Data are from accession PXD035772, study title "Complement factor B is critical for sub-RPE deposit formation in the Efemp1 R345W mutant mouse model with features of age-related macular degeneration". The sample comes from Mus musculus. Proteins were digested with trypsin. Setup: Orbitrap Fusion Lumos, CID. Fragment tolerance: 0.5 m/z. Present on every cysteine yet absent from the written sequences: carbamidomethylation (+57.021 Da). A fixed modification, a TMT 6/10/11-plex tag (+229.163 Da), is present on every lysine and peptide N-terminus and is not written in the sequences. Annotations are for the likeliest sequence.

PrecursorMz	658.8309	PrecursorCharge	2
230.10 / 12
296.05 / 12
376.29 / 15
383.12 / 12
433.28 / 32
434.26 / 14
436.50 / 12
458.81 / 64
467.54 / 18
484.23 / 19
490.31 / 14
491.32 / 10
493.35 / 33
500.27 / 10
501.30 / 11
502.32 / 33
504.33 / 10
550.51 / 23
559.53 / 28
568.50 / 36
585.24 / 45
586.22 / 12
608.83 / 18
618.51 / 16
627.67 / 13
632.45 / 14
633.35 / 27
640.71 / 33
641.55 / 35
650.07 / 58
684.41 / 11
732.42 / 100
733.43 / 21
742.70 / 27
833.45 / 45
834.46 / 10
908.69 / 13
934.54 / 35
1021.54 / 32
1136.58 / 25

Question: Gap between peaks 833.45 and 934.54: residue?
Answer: The interval measures 101.09 and matches threonine (T), residue mass 101.05.

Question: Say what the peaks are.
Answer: 296.05 = y2 +NY, 383.12 = y3 +S, 484.23 = y4 +T, 585.24 = y5 +T, 684.41 = y6 +V, 633.35 = b5, 732.42 = b6 +V, 833.45 = b7 +T, 934.54 = b8 +T, 1021.54 = b9 +S, 376.29 = a2, 650.07 = parent-H2O++, 586.22 = y5 isotope, 733.43 = b6 isotope, 834.46 = b7 isotope

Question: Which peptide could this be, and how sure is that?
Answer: SSTGAVTTSNY, probability 99%